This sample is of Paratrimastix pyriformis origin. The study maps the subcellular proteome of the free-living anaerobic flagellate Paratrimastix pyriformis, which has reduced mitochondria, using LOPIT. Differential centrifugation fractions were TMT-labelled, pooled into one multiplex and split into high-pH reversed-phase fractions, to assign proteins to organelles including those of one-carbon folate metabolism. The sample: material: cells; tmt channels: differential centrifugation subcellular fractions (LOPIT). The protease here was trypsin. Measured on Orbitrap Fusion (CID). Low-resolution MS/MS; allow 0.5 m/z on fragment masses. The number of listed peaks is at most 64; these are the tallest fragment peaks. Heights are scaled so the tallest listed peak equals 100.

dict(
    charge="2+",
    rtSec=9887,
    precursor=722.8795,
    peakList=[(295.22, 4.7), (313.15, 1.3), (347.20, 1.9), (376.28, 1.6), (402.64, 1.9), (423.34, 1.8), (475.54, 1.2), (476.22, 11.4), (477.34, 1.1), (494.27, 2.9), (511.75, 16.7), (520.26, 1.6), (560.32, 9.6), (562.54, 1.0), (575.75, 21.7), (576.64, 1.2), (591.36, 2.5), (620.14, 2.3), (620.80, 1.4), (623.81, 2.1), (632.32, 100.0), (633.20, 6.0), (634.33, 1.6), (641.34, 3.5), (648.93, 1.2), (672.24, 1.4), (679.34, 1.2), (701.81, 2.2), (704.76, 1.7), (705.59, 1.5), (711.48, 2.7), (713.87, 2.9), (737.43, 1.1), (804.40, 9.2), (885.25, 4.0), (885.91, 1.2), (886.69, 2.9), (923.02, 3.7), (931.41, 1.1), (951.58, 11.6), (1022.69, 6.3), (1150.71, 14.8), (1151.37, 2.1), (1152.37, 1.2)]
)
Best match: [TMT6plex]-LGC[Carbamidomethyl]PFFAQLY (0.99)
PTMs: a TMT 6/10/11-plex tag on the N-terminus and carbamidomethylation on C3 | Share of listed intensity explained: 28% | Bonds covered: 5 of 9 | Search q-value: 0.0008 | Precursor neutral mass: 1443.744 Da | Residues whose order the peaks leave open: L1-C3, P4-F5, L9-Y10
Ions assigned:
1150.71 b8
951.58 b6
476.22 y4-H2O
560.32 b3
804.40 b5
1022.69 b7
295.22 y2
641.34 y5
494.27 y4
713.87 precursor-H2O++